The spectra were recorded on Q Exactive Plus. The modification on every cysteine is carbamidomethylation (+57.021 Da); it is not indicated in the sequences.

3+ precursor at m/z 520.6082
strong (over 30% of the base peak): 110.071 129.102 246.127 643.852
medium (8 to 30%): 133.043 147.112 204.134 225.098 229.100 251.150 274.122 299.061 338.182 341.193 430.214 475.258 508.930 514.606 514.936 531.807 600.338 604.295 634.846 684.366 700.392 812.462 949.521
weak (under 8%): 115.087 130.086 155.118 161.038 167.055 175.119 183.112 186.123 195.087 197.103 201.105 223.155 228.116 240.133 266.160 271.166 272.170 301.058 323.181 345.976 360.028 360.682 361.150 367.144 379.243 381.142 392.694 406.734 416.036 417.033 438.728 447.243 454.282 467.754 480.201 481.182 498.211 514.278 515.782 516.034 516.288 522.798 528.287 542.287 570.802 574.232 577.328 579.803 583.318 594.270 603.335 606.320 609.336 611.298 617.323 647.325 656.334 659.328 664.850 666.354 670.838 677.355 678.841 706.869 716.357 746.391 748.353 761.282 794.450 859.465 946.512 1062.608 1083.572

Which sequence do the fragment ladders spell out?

Since the precursor at m/z 520.6082 has charge 3+, its neutral mass is 1558.803 Da.

y ladder, read from the C-terminal end, beginning with water plus a proton (19.018):
y1 147.112: +128.094 = K
y2 204.134: +57.022 = G
y3 341.193: +137.059 = H
y4 454.282: +113.089 = L/I
y5 583.318: +129.036 = E
y6 684.366: +101.048 = T
y7 812.462: +128.096 = K
y8 949.521: +137.059 = H
y9 1062.608: +113.087 = L/I
What remains between the final y ion and the whole peptide (MH+)? 497.20 = a gap, not read here

For the b series, read from the N-terminus and start from a proton (1.007):
b2 274.122: +273.115 = perhaps C(+57.02) + L/I, or S + W (order unknown)
b3 361.150: +87.028 = S
b4 498.211: +137.061 = H
b5 611.298: +113.087 = L/I
b6 748.353: +137.055 = H

What the steps support is {273.115}SHLHKTELHGK; they leave the rest open. Mass does not tell L from I, so L stands for either.

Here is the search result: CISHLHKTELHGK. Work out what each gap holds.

C[Carbamidomethyl]I weighs 273.115, for the gap of 273.115.
The peptide's calculated mass is 1558.804 Da.

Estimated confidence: 0.99
Fragment matches: 110.071 Imm-H, 129.102 y1-H2O, 130.086 y1-NH3, 133.043 a1, 147.112 y1, 186.123 y2-H2O, 195.087 HG internal, 197.103 SH-CO internal, 204.134 y2, 223.155 HL-CO internal, 225.098 SH internal, 246.127 a2, 251.150 HL internal, 266.160 HK internal, 274.122 b2, 323.181 y3-H2O, 338.182 ISH internal, 341.193 y3, 361.150 b3, 379.243 LHK internal, 406.734 y7^2, 430.214 b7-NH3^2, 438.728 b7^2, 454.282 y4, 475.258 y8^2, 480.201 b4-H2O, 498.211 b4, 514.606 precursor-H2O^3, 514.936 precursor-NH3^3, 522.798 y9-H2O^2, 531.807 y9^2, 583.318 y5, 600.338 y10^2, 611.298 b5, 634.846 y11-H2O^2, 643.852 y11^2, 666.354 y6-H2O, 678.841 b11^2, 684.366 y6, 700.392 y12^2, 748.353 b6, 794.450 y7-H2O, 812.462 y7, 949.521 y8, 1062.608 y9